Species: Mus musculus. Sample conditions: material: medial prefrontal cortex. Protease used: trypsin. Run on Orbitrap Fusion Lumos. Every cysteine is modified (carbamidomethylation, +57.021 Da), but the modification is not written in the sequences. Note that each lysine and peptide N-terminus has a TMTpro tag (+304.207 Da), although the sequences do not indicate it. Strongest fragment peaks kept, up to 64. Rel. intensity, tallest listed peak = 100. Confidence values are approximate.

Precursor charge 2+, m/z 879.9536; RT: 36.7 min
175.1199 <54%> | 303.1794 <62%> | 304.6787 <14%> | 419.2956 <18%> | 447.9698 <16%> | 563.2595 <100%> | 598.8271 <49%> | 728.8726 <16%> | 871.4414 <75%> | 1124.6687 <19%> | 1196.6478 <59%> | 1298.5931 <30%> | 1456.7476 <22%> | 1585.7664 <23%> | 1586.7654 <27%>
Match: RFALSAMDMEQR
Probability correct: 0.90
PTMs: only the fixed ones
Elemental formula: C68[13C]7H124N20[15N]2O22S2
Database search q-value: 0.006
From protein: Glutaminase kidney isoform, mitochondrial (Gls, D3Z7P3)
Precursor neutral mass: 1757.893 Da
Order taken from the database: F2-D8, M9-E10
Assignments:
- y1, 175.1199
- y2, 303.1794
- y4, 563.2595
- b8++, 598.8271
- b10++, 728.8726
- precursor-NH3++, 871.4414
- b8, 1196.6478
- y11, 1298.5931